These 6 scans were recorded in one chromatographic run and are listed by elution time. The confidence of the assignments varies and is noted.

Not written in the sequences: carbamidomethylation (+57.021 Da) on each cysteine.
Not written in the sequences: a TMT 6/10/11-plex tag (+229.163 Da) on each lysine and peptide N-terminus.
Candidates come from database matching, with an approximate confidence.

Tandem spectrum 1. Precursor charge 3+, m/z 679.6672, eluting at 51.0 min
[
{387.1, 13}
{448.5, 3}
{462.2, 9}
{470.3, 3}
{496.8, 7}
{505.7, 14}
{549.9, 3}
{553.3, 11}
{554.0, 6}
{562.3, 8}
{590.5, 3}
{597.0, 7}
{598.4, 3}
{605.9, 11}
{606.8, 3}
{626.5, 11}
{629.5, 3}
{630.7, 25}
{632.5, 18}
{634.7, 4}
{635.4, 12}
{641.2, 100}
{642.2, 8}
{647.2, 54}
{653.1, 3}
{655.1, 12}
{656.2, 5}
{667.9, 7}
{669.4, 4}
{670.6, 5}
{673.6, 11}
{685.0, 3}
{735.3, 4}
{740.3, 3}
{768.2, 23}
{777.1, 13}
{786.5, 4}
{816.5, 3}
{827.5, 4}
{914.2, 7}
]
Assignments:
| m/z | ion |
|---|---|
| 387.1 | y3 |
| 462.2 | b7++ |
| 470.3 | y4-H3PO4 |
| 553.3 | b9-H2O++ |
| 562.3 | b9++ |
| 598.4 | b4 |
| 605.9 | b10++ |
| 626.5 | y11++ |
| 647.2 | precursor-H3PO4+++ |
| 669.4 | y5 |
| 685.0 | b12++ |
| 740.3 | y6 |
| 777.1 | b14-H3PO4++ |
| 786.5 | b6 |
| 816.5 | y8-H3PO4 |
| 827.5 | y7 |
Candidate: TPVASTHSISSATT[+79.9663]PDR
Confidence: 95%
Calculated monoisotopic mass: 2035.9779 Da

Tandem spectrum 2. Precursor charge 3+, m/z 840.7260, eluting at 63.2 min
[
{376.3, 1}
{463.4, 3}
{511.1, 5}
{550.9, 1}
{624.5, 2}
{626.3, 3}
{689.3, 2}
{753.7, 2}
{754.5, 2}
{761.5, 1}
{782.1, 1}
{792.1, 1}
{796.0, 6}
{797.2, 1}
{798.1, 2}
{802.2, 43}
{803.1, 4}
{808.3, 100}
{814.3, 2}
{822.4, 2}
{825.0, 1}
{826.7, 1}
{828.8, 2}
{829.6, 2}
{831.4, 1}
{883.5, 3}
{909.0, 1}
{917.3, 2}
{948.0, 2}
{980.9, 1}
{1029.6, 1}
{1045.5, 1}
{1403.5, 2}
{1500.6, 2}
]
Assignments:
| m/z | ion |
|---|---|
| 463.4 | y2 |
| 511.1 | y6++ |
| 626.3 | y3 |
| 754.5 | y4 |
| 808.3 | precursor-H3PO4+++ |
| 883.5 | y5 |
| 1045.5 | b9-H3PO4 |
Candidate: QTTGSGS[+79.9663]SQELDHEQYSK
Confidence: 70%
Other possibilities: QTTGSGSS[+79.9663]QELDHEQYSK, probability 25%
The doubt is over which residue is modified.

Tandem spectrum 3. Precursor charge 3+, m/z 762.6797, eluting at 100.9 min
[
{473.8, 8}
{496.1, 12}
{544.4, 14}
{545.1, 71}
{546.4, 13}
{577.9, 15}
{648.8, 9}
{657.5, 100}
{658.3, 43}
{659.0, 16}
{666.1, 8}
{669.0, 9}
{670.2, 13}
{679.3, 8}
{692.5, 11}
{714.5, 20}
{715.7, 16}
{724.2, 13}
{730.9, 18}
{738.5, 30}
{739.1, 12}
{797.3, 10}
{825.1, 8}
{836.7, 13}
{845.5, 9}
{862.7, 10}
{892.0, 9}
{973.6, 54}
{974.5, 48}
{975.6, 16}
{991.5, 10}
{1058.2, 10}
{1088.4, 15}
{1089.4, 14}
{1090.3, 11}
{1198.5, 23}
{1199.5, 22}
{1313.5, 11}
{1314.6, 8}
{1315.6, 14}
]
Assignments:
| m/z | ion |
|---|---|
| 496.1 | y9-H3PO4++ or y8++ |
| 545.1 | y9++ |
| 657.5 | b5 or y11++ |
| 714.5 | b6 |
| 845.5 | b7 |
| 973.6 | b8 |
| 991.5 | y8 |
| 1088.4 | y9 |
| 1313.5 | y11 |
| 1314.6 | y11 13C |
Candidate: TAPSAGMQPQPSLCS[+79.9663]SAMR
Confidence: 50%
Other possibilities: TAPSAGMQPQPS[+79.9663]LCSSAMR, probability 25%; TAPSAGMQPQPSLCSS[+79.9663]AMR, probability 15%
The doubt is over which residue is modified.

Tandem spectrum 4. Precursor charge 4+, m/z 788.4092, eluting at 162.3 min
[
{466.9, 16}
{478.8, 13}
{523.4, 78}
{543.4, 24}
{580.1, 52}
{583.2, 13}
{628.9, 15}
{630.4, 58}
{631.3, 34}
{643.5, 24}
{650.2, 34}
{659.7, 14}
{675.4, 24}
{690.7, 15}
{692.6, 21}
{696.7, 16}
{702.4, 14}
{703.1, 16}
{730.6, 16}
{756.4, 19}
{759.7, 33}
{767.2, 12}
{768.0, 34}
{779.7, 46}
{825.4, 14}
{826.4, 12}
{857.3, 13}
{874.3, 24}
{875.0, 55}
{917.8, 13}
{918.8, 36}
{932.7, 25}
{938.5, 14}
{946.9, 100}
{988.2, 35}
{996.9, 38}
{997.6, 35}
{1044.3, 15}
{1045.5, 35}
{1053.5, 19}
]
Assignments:
| m/z | ion |
|---|---|
| 543.4 | y7++ |
| 643.5 | y9++ |
| 675.4 | b4 |
| 730.6 | y4 |
| 932.7 | b6 |
| 946.9 | y15++ |
| 996.9 | y16++ |
| 1045.5 | b7 |
| 1053.5 | y17++ |
Candidate: NMTVEQLLTGSPTS[+79.9663]PTVEPEKPTR
Confidence: 70%
Other possibilities: NMTVEQLLTGSPTSPT[+79.9663]VEPEKPTR, probability 10%; NMTVEQLLTGSPT[+79.9663]SPTVEPEKPTR, probability 10%; anything else, probability 10%
The doubt is over which residue is modified.

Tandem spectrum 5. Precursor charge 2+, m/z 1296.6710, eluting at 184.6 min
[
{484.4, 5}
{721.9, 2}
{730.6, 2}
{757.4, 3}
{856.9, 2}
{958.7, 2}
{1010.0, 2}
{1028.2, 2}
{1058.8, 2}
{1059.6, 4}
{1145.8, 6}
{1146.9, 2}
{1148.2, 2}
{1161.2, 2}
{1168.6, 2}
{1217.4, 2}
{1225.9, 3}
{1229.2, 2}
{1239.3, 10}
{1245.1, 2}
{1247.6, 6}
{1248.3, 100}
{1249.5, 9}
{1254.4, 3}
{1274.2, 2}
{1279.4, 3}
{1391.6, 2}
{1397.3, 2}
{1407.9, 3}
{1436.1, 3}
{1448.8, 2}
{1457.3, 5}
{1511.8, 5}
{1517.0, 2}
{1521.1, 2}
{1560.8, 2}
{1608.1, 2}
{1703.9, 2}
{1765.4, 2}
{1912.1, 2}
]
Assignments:
| m/z | ion |
|---|---|
| 484.4 | b3-H3PO4 |
| 730.6 | b5-H3PO4 |
| 1058.8 | y7 |
| 1145.8 | y8 |
| 1146.9 | y8 13C |
| 1168.6 | b9-NH3 |
| 1245.1 | y9 |
| 1407.9 | y10 |
Candidate: ANS[+79.9663]FVGTAQYVSPELLTEK
Confidence: 85%
Other possibilities: anything else, probability 15%
Calculated monoisotopic mass: 2591.3290 Da

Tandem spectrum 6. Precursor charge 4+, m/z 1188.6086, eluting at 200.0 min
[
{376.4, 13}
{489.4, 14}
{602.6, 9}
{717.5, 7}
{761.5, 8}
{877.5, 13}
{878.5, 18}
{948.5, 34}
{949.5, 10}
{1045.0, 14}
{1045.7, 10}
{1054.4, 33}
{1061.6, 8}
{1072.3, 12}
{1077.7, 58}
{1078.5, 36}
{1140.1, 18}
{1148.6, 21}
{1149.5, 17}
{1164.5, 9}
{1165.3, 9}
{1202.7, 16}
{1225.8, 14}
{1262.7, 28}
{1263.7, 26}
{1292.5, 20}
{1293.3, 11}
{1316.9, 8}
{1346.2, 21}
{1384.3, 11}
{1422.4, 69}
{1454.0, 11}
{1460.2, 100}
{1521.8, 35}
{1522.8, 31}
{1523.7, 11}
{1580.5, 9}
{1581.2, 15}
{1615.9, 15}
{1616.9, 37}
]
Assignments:
| m/z | ion |
|---|---|
| 376.4 | y1 |
| 489.4 | y2 |
| 602.6 | y3 |
| 717.5 | y4 |
| 761.5 | y11++ |
| 877.5 | y5 |
| 948.5 | y6 |
| 949.5 | y6 13C |
| 1045.0 | b23-H3PO4+++ |
| 1061.6 | y7 |
| 1077.7 | b23+++ |
| 1148.6 | y8 |
| 1149.5 | y8 13C |
| 1262.7 | y21++ |
| 1292.5 | b29+++ |
| 1346.2 | y22++ |
| 1384.3 | b31+++ |
| 1521.8 | y11 |
| 1522.8 | y11 13C |
| 1580.5 | b22++ |
| 1615.9 | b23++ |
Candidate: TSDSKEEIKEPES[+79.9663]FNAAAQEAEAPYISIACDLIK
Confidence: 40%
Other possibilities: TS[+79.9663]DSKEEIKEPESFNAAAQEAEAPYISIACDLIK, probability 20%; TSDS[+79.9663]KEEIKEPESFNAAAQEAEAPYISIACDLIK, probability 20%; T[+79.9663]SDSKEEIKEPESFNAAAQEAEAPYISIACDLIK, probability 10%
The doubt is over which residue is modified.

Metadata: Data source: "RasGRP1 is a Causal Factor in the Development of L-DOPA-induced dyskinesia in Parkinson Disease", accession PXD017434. Species of origin: Mus musculus. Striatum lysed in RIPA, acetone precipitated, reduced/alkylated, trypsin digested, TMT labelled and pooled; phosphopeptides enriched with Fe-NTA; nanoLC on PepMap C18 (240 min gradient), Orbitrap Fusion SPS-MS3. Experimental condition: material: striatum; treatment: L-DOPA; extract: phosphopeptide enrichment (Fe-NTA). Digestion protease: trypsin. The mass spectrometer used was Orbitrap Fusion, with CID as the fragmentation method. Fragments were measured at unit resolution, so match them within 0.5 m/z.